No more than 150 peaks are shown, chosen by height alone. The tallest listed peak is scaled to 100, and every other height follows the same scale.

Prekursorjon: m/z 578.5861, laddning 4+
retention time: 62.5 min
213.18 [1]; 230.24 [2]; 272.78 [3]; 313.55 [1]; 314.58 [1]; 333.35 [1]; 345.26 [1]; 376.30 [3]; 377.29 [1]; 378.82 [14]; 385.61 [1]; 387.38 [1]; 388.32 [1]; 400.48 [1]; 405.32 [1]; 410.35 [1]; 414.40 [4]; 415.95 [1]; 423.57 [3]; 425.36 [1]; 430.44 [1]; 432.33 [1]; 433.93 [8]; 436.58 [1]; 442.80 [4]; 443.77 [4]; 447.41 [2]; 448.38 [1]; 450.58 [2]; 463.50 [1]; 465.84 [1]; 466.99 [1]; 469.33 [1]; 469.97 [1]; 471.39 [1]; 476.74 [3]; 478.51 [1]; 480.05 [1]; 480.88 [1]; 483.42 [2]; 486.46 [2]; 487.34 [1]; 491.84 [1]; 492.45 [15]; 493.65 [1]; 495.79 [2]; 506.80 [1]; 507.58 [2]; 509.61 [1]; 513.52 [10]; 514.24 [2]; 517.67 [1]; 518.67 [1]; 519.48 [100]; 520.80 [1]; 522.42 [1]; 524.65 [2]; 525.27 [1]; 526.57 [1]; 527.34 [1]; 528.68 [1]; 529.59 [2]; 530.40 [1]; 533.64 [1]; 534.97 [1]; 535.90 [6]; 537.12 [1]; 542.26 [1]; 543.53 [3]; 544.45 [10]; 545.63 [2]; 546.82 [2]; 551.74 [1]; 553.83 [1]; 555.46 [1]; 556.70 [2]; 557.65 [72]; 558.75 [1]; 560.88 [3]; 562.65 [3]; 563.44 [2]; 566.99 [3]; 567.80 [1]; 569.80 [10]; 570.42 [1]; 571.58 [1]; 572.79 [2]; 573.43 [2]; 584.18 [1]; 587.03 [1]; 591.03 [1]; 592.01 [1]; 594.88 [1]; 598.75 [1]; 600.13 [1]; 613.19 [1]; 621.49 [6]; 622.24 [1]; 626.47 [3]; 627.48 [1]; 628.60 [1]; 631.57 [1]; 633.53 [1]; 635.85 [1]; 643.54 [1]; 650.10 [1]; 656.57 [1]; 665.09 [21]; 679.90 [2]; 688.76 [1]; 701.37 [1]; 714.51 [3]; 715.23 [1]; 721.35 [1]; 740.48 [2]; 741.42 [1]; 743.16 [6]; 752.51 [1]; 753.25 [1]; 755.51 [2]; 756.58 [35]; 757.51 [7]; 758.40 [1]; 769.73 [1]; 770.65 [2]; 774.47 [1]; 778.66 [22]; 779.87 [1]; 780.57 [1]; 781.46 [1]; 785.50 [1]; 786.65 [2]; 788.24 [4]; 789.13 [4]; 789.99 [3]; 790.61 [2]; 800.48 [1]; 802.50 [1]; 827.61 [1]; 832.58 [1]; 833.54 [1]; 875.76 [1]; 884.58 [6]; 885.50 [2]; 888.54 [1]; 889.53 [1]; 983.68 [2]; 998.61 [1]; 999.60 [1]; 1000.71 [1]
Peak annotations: 376.30 -> y1 +K(tmt); 544.45 -> y3 +PA; 272.78 -> y3²⁺; 756.58 -> y5 +PD; 378.82 -> y5²⁺; 557.65 -> y6²⁺ +K(tmt); 621.49 -> y7²⁺ +Q; 665.09 -> y8²⁺ +S; 714.51 -> y9²⁺ +V; 743.16 -> y10²⁺ +G; 786.65 -> y11²⁺ +S; 513.52 -> b3 +(tmt)-DPA; 626.47 -> b4 +L; 492.45 -> b8²⁺; 535.90 -> b9²⁺ +S; 778.66 -> b11²⁺ +QK(tmt); 483.42 -> b8-H2O²⁺; 377.29 -> y1 iso1; 545.63 -> y3 iso1; 627.48 -> b4 iso1; 757.51 -> y5 iso1
Top candidate: (tmt)-DPALNSGVSQK(tmt)PDPAK(tmt)
Certainty: confident
Next best: n/a
PTMs: a TMT 6/10/11-plex tag on the N-terminus, a TMT 6/10/11-plex tag on K11 and a TMT 6/10/11-plex tag on K16
Chemical formula: C93[13C]12H174N23[15N]3O31
Theoretical neutral mass: 2310.3152 Da
Matched intensity: 46%
Bond coverage: 11 of 15
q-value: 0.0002

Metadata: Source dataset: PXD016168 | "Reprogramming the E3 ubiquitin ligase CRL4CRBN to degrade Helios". The sample was sourced from Homo sapiens. The sample: run type: fraction series; strain: Jurkat; material: cells; health: T-cell acute lymphoblastic leukemia cell line; time: 4 hours; tmt channels: vehicle (DMSO) x3, ALV1 1 µM, ALV2 1 µM; fraction: 20. Enzymatic digestion was performed using trypsin. Spectra from Orbitrap Fusion Lumos, fragmentation method CID. Low-resolution MS/MS; allow 0.5 m/z on fragment masses.